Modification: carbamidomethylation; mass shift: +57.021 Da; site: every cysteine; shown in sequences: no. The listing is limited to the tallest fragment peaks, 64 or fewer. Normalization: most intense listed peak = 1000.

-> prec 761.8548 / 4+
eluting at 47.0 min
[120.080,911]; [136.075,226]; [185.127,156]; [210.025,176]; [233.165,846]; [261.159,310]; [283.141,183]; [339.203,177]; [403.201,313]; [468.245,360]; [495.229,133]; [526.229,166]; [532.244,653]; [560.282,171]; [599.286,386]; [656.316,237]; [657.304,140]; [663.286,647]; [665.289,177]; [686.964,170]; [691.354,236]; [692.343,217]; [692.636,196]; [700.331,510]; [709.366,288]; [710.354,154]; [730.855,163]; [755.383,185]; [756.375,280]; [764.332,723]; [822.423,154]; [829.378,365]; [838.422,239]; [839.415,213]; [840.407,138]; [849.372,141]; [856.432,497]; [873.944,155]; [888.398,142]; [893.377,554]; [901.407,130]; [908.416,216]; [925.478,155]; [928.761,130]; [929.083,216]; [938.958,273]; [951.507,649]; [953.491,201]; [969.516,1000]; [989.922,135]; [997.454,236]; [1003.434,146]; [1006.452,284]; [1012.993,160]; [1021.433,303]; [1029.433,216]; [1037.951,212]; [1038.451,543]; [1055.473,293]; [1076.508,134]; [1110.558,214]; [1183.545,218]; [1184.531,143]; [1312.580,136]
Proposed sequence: FLSNGHVTIPGQQDK[Label:13C(6)15N(2)]DMFQETMEAM[Oxidation]R[Label:13C(6)15N(4)] [firm, 99%]
Modified residues: a heavy SILAC label on K15, oxidation on M25 and a heavy SILAC label on R26
Elemental formula: C116[13C]12H200N30[15N]6O43S3
Precursor mass error: -1.8 ppm
Neutral mass: 3043.390 Da
Fragment assignments:
[120.080,911] (imm(F)); [136.075,226] (n/a); [185.127,156] (y1+); [210.025,176] (n/a); [233.165,846] (a2+); [261.159,310] (b2+); [283.141,183] (int. PGQ); [339.203,177] (y3-CH4SO+); [403.201,313] (y3+); [468.245,360] (y4-CH4SO+); [495.229,133] (int. QDK[Label:13C(6)15N(2)]D); [526.229,166] (int. PGQQD); [532.244,653] (y4+); [560.282,171] (n/a); [599.286,386] (y5-CH4SO+); [656.316,237] (b6+); [657.304,140] (n/a); [663.286,647] (y5+); [665.289,177] (n/a); [686.964,170] (n/a); [691.354,236] (n/a); [692.343,217] (n/a); [692.636,196] (y17+++); [700.331,510] (y6-CH4SO+); [709.366,288] (n/a); [710.354,154] (n/a); [730.855,163] (n/a); [755.383,185] (b7+); [756.375,280] (n/a); [764.332,723] (y6+); [822.423,154] (n/a); [829.378,365] (y7-CH4SO+); [838.422,239] (b8-H2O+); [839.415,213] (b8-NH3+); [840.407,138] (n/a); [849.372,141] (n/a); [856.432,497] (b8+); [873.944,155] (n/a); [888.398,142] (n/a); [893.377,554] (y7+); [901.407,130] (n/a); [908.416,216] (n/a); [925.478,155] (n/a); [928.761,130] (y24+++); [929.083,216] (n/a); [938.958,273] (b17++); [951.507,649] (b9-H2O+); [953.491,201] (n/a); [969.516,1000] (b9+); [989.922,135] (y16++); [997.454,236] (n/a); [1003.434,146] (n/a); [1006.452,284] (y17-CH4SO++); [1012.993,160] (n/a); [1021.433,303] (y8+); [1029.433,216] (n/a); [1037.951,212] (n/a); [1038.451,543] (y17++); [1055.473,293] (n/a); [1076.508,134] (n/a); [1110.558,214] (n/a); [1183.545,218] (n/a); [1184.531,143] (n/a); [1312.580,136] (n/a)

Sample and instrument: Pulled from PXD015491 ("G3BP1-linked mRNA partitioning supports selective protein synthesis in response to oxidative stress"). organism=Homo sapiens. Recorded for this sample: strain: PC-3; material: cells; extract: streptavidin pull-down of APEX-biotinylated proteins; silac mix: light empty-vector APEX control and heavy APEX-G3BP1. Peptides were generated by digestion with trypsin. Spectra were recorded on Orbitrap Fusion Lumos using HCD fragmentation.